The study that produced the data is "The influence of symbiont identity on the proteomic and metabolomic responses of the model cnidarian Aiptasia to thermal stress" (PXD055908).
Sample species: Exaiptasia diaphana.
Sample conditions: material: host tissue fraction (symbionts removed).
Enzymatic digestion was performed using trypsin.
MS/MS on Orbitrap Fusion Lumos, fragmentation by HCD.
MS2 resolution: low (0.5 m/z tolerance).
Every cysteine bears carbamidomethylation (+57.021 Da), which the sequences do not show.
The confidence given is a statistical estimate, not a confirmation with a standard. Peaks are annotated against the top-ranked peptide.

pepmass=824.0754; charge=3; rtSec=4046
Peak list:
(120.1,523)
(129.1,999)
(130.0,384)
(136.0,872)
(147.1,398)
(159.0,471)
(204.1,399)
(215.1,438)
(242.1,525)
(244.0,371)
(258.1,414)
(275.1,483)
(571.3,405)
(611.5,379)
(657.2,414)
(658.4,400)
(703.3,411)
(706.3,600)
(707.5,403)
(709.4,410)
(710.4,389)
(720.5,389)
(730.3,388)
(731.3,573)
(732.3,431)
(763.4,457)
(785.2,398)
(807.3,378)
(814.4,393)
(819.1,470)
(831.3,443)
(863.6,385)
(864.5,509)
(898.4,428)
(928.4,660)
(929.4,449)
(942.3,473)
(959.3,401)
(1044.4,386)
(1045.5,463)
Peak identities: -
First choice: not identified
Measured neutral mass: 2469.204 Da